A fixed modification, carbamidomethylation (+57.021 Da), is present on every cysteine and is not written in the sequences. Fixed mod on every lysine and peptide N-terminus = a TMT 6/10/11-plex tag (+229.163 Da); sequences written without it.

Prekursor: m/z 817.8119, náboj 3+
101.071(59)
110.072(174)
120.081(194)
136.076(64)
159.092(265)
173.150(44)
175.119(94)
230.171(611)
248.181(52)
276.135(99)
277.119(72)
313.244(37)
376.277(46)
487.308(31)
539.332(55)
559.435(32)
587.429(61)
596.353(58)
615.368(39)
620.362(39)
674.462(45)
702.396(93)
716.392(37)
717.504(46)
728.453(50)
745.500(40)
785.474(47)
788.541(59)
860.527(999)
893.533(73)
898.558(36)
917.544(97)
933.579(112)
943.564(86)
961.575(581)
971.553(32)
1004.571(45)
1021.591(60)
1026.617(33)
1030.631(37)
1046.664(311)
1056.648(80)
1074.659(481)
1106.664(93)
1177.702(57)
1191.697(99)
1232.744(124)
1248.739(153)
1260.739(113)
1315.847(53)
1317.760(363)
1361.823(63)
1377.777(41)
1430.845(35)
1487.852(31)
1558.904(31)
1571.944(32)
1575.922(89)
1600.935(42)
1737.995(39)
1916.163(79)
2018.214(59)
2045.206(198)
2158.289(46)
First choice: KSADTLWGIQKELQF - 0.99
Modifications: only the fixed ones; Error: -0.1 ppm; Matched intensity: 76%
Peak labels: 101.071 -> Q immonium | 120.081 -> F immonium | 159.092 -> W immonium | 230.171 -> intact tag | 276.135 -> y2-H2O | 277.119 -> y2-NH3 | 487.308 -> int KE | 559.435 -> a1 | 587.429 -> b1 | 596.353 -> y8^2+ | 615.368 -> int QKE | 674.462 -> b2 | 717.504 -> a3 | 728.453 -> int IQKE | 745.500 -> b3 | 860.527 -> b4 | 893.533 -> y5 | 933.579 -> a5 | 943.564 -> b5-H2O | 961.575 -> b5 | 1004.571 -> y6-NH3 | 1021.591 -> y6 | 1046.664 -> a6 | 1056.648 -> b6-H2O | 1074.659 -> b6 | 1191.697 -> y8 | 1232.744 -> a7 | 1260.739 -> b7 | 1317.760 -> b8 | 1377.777 -> y9 | 1430.845 -> b9 | 1558.904 -> b10 | 1916.163 -> b11 | 2045.206 -> b12 | 2158.289 -> b13

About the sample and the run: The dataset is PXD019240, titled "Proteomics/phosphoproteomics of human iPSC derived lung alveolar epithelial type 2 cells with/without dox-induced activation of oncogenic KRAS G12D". The origin of the sample is Homo sapiens. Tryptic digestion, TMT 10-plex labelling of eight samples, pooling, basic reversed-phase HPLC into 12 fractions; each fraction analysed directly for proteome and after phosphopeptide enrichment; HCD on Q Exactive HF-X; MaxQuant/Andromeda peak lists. Experimental condition: strain: iPSC line with NKX2-1 GFP and SFTPC tdTomato reporters; material: iPSC-derived alveolar epithelial type 2 cells; genotype: doxycycline-inducible KRAS G12D in AAVS1; extract: whole proteome; tmt mix: doxycycline vs vehicle. Proteins were digested with trypsin. MS used: Q Exactive HF-X. Processing: isotope clusters collapsed and converted to charge 1; other peaks left as measured.